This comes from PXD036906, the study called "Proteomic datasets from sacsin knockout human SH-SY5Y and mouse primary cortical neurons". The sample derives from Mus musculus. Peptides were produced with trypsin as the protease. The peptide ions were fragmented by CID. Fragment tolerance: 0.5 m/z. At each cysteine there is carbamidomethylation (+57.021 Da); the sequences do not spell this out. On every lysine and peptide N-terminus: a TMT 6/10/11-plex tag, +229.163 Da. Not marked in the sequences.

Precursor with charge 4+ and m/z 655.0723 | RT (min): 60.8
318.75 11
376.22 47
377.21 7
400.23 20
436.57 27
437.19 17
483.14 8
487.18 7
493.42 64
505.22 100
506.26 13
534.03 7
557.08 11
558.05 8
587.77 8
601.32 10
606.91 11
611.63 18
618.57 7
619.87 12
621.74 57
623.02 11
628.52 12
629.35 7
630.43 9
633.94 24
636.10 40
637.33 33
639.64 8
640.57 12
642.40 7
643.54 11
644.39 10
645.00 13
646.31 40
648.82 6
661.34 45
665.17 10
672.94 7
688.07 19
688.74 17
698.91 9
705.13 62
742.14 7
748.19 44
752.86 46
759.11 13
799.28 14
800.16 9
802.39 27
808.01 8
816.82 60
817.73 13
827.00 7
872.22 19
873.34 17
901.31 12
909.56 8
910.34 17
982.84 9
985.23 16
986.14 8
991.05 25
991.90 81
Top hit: QEASNLLQESNCSQYMEK
Match probability: 0.99
Modifications: only the fixed ones | Formula: C103[13C]8H179N27[15N]2O39S2 | Share of listed intensity explained: 49% | Protein match: Cullin-2 (Cul2, Q9D4H8) | Position in protein: 221-238 | Protein's organism: Mus musculus | Neutral mass: 2616.260 Da | Residues whose order the peaks leave open: Q1-N5, S13-Q14
Fragment assignments: 505.22 -> y(2) | 991.90 -> b(15)++ | 816.82 -> y(11)++ | 621.74 -> b(9)++ | 376.22 -> y(1) | 752.86 -> y(10)++ | 636.10 -> y(3) | 802.39 -> b(12)++ | 400.23 -> y(4)++ | 872.22 -> b(6) | 688.07 -> y(9)++ | 910.34 -> y(5)-NH3 or b(14)++ | 985.23 -> b(7) | 799.28 -> y(4) | 506.26 -> y(2) isotope | 645.00 -> b(4) or y(8)++ | 759.11 -> b(5) | 318.75 -> y(3)++ | 665.17 -> b(10)++ | 800.16 -> y(4) isotope | 986.14 -> b(7) isotope | 587.77 -> y(7)++ | 742.14 -> b(5)-NH3 | 377.21 -> y(1) isotope